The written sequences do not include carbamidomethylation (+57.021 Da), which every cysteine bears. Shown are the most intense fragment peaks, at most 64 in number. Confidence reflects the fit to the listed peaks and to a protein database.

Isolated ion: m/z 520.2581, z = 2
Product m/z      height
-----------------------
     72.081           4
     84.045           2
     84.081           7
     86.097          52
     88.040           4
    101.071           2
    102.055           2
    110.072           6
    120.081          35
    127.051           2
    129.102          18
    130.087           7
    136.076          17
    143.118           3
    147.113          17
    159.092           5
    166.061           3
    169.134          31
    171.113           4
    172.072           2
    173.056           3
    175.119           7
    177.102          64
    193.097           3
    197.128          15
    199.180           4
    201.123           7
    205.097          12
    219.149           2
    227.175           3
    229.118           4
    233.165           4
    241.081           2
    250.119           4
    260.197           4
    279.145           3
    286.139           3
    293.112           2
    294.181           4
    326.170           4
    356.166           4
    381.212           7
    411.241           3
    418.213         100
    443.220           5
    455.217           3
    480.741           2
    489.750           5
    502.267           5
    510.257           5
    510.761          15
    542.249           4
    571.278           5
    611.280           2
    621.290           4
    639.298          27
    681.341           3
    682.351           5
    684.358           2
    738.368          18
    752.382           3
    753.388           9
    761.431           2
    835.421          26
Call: GFPVEESFK [99%]
Modifications: none | Molecular formula: C49H70N10O15 | Explained intensity: 66% | Bond coverage: 7 of 8 | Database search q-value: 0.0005 | From protein: Serpin domain-containing protein (PSYICH_LOCUS5974, A0A9P0CSX8) | Position in protein: 120-128
Peak labels: {"imm V": 72.081, "imm E-H2O": 84.045, "imm K-NH3": 84.081, "imm E": 102.055, "imm F": 120.081, "y1-H2O": 129.102, "y1-NH3": 130.087, "y1": 147.113, "PV-CO internal": 169.134, "a2": 177.102, "PV internal": 197.128, "VE-CO internal": 201.123, "b2": 205.097, "VE internal": 229.118, "y2": 294.181, "PVE internal": 326.170, "y3": 381.212, "y7²⁺": 418.213, "PVEE internal": 455.217, "y4": 510.257, "PVEES internal": 542.249, "y5-H2O": 621.290, "y5": 639.298, "y6": 738.368, "y7": 835.421}

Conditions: The sample derives from Psylliodes chrysocephalus. Conditions of this sample: material: whole body, adult females (pool of 4). The proteins underwent trypsin digestion. Instrument: Q Exactive, HCD.